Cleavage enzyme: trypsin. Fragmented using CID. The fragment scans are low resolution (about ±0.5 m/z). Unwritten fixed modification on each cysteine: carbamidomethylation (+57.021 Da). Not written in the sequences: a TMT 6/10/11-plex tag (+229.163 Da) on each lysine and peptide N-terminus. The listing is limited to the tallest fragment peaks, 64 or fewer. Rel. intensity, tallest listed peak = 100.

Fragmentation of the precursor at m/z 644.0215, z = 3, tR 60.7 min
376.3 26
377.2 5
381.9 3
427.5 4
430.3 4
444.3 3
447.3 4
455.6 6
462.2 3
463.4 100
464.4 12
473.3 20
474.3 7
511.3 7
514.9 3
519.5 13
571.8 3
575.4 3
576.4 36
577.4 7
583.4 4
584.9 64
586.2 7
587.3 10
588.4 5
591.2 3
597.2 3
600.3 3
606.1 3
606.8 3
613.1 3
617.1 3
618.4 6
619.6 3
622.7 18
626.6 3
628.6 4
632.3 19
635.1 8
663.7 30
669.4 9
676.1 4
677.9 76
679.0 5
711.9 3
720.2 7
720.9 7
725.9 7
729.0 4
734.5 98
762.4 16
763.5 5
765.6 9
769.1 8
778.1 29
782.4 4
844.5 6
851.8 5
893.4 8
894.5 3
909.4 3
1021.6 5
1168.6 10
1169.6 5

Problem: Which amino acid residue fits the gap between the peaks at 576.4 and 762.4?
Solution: Gap of 186.0 observed, consistent with residue mass 186.1 for tryptophan (W).

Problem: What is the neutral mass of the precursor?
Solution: Neutral mass = 3 × (m/z − 1.00728) = 1929.043 Da.

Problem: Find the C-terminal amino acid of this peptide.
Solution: Lysine (K).

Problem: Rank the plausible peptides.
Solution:
1) SLSTFQQM(ox)WISK (prob. 0.99)

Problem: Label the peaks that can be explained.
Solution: 463.4: y2, 734.5: b10++, 677.9: b9++, 584.9: b8++, 576.4: y3, 778.1: b11++, 376.3: y1, 762.4: y4, 519.5: y6++, 464.4: y2 13C, 1168.6: b8, 893.4: b6, 769.1: b11-H2O++, 577.4: y3 13C, 618.4: b4, 1021.6: b7, 1169.6: b8 13C, 377.2: y1 13C, 763.5: y4 13C, 583.4: y7++, 447.3: b6++, 430.3: b2, 619.6: b4 13C, 600.3: b4-H2O, 894.5: b6 13C, 909.4: y5

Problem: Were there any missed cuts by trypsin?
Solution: No.

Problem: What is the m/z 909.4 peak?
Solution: That's y5 at m/z 909.4, in other words the last 5 residues (MWISK), charge 1+.

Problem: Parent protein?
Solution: Actin, cytoplasmic 2 (ACTG1, P63261), residues 348 to 359 (other genes whose proteins hold it: 10).

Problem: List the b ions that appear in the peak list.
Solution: b2, b4, b6, b7, b8, b9, b10 and b11.